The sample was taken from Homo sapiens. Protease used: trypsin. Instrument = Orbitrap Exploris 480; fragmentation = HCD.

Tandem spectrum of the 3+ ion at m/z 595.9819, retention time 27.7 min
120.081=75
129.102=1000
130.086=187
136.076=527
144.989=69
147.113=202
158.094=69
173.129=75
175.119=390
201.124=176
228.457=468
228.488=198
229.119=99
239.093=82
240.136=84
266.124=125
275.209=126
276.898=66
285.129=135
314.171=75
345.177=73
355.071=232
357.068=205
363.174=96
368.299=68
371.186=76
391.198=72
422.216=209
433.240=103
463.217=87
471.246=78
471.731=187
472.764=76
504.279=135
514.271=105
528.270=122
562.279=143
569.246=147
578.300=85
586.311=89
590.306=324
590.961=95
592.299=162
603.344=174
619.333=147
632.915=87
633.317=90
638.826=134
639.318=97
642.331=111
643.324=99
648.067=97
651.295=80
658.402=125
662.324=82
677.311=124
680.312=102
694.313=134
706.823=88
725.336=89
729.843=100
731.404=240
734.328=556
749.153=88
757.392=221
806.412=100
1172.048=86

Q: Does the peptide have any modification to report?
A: None to report.

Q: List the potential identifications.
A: RRANENSNIQVLSER (99%)

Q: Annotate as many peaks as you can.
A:
* 158.094 = y1-NH3+
* 175.119 = y1+
* 314.171 = b5++
* 371.186 = b6++
* 391.198 = y3+
* 463.217 = b8-NH3++
* 471.731 = b8++
* 504.279 = y4+
* 528.270 = b9++
* 586.311 = y5-NH3+
* 590.306 = prec-NH3+++
* 592.299 = b10++
* 603.344 = y5+
* 633.317 = b11-NH3++
* 731.404 = y6+
* 806.412 = b14++
Probably mixed in: HQGVM[Oxidation]VGM[Oxidation]GQKDSYVGDEAQSK, charge 4, m/z 596.52; its peaks: y1+ 147.113, b2+ 266.124, b4+ 422.216, y4+ 433.240, y5+ 562.279, b5+ 569.246, y6+ 677.311, b7+ 725.336, y7+ 734.328